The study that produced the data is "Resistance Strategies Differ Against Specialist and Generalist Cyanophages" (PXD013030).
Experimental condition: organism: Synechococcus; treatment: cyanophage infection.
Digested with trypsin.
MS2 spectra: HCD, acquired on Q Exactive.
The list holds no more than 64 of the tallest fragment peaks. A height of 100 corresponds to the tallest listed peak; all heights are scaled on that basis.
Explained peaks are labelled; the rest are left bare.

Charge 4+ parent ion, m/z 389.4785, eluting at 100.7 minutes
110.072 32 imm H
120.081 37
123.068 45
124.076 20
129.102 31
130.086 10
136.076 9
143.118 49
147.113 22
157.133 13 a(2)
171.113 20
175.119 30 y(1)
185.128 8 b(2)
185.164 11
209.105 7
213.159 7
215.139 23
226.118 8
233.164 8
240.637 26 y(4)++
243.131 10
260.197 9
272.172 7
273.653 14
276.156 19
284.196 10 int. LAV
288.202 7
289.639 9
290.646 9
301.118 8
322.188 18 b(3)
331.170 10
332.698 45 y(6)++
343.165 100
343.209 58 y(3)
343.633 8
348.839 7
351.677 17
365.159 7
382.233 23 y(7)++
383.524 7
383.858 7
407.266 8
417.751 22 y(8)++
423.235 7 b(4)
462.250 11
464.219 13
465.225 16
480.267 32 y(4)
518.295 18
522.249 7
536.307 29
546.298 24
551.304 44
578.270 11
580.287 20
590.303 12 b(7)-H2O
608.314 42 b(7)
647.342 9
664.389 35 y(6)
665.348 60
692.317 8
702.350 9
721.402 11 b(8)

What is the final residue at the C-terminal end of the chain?
R, arginine.

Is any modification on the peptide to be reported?
No, there is none to report.

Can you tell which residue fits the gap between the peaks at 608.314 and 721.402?
Difference 113.088, in line with leucine or isoleucine (L/I) (residue mass 113.084).

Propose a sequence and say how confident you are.
AIHTAGGLAVLAHPAR
Est. probability: 99%
Close rivals: none

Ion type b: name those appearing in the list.
b2, b3, b4, b7 and b8.

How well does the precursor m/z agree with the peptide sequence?
The deviation from the calculated m/z of 389.4770 is +3.8 ppm.

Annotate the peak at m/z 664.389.
The signal at m/z 664.389 is annotated y(6): the last 6 residues (LAHPAR), charge 1+.